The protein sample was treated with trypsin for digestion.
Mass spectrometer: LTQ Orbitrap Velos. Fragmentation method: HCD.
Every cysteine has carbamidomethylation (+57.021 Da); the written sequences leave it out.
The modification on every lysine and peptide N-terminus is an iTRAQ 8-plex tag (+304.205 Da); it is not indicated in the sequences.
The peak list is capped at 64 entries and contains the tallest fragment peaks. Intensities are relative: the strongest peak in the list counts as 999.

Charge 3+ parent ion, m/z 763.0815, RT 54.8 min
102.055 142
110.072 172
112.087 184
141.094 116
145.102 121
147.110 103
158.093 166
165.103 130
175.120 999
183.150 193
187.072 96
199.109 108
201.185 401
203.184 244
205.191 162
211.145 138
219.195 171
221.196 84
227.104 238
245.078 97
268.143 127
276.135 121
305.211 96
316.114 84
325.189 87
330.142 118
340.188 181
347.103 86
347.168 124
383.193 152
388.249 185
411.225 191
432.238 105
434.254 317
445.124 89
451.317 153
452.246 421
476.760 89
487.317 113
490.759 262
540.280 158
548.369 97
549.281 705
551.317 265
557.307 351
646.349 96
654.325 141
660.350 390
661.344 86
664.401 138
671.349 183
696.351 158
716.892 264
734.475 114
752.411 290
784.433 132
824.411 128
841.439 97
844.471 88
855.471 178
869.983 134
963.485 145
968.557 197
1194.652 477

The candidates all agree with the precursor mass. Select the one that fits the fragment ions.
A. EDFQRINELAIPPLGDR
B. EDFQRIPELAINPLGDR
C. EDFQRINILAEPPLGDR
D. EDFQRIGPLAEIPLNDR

Select B (EDFQRIPELAINPLGDR). The number of matched b and y ions is 10 for A, 17 for B, 10 for C and 8 for D.

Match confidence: almost certain, 99%
Peak labels:
175.120 y1
549.281 b2
1194.652 y11
660.350 b8++
557.307 y5
434.254 b1
752.411 b10++
716.892 b9++
490.759 b5++
227.104 int PE
968.557 y9
183.150 int IP-CO
411.225 int PELA
112.087 Imm-R-NH3
671.349 y6
340.188 int IPE
855.471 y8
158.093 y1-NH3
540.280 y5-NH3
696.351 b3
383.193 int PLGD
963.485 b5-NH3
102.055 Imm-E
654.325 y6-NH3
211.145 int IP
869.983 y15++
784.433 y7
824.411 b4
347.168 y3
276.135 int FQ
330.142 y3-NH3
199.109 int PE-CO
432.238 int FQR
305.211 tag ion
325.189 int INP